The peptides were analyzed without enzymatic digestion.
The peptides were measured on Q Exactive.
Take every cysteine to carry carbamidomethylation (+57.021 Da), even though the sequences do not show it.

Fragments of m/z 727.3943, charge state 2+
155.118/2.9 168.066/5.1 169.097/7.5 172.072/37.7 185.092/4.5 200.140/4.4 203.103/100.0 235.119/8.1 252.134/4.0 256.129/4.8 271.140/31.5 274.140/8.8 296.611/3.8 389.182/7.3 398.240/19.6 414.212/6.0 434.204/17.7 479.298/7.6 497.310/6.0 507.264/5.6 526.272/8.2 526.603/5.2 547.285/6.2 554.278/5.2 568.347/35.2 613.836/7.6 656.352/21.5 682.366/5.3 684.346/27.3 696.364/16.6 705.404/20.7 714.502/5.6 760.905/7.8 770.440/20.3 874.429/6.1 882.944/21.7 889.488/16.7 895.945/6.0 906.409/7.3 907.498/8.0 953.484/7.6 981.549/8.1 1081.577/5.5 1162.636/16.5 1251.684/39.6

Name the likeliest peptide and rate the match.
{"GNVYIHPTAKVAPS": "99%"}

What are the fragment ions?
  169.097 AP internal
  172.072 b2+
  185.092 y2-H2O+
  200.140 AK internal
  203.103 y2+
  235.119 HP internal
  256.129 y3-H2O+
  271.140 b3+
  274.140 y3+
  398.240 PTAK internal
  414.212 YIH internal
  434.204 b4+
  497.310 PTAKV internal
  547.285 b5+
  568.347 PTAKVA internal
  656.352 a6+
  684.346 b6+
  770.440 y8+
  889.488 y9-H2O+
  907.498 y9+
  953.484 b9+
  1081.577 b10+
  1162.636 b11-H2O+
  1251.684 b12+

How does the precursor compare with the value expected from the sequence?
Compared with the calculated m/z (727.3935), the error amounts to +1.1 ppm.

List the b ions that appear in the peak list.
b2, b3, b4, b5, b6, b9, b10 and b12.

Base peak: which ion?
m/z 203.103 represents y2+, namely the last 2 residues (PS), charge 1+.